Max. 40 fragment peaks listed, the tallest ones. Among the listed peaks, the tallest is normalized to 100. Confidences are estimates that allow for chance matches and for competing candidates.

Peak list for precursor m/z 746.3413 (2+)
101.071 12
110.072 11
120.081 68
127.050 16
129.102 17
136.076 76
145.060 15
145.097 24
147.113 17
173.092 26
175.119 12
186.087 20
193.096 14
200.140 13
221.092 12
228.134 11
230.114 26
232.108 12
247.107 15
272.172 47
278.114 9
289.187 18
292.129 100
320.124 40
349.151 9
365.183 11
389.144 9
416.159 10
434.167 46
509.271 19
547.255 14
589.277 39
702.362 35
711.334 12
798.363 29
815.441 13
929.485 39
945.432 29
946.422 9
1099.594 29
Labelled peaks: y1 at 147.113, y3 at 289.187, y5 at 509.271, y7 at 711.334, y8 at 798.363, y9 at 945.432, b2 at 320.124, b3 at 434.167, b4 at 547.255, y1-H2O at 129.102, y2-H2O at 200.140, b3-H2O at 416.159, a1 at 145.060, a2 at 292.129, int. GY-CO at 193.096, int. GY at 221.092, int. NL at 228.134, Imm-F at 120.081, Imm-Y at 136.076
Call: [+57.0215]-DFNLFSSDGYAAK
Confidence: tentative, 60%
Next best: D[+57.0215]FNLFSSDGYAAK - doubtful, 10%; other - doubtful, 30%
The peaks do not settle the modification site.
Measured neutral mass: 1490.668 Da

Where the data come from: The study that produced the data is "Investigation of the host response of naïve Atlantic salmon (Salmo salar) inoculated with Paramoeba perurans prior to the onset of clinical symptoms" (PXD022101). Species sampled: Salmo salar. The sample: material: blood serum. Cleaved with trypsin. Fragmentation by HCD; spectra measured on Q Exactive.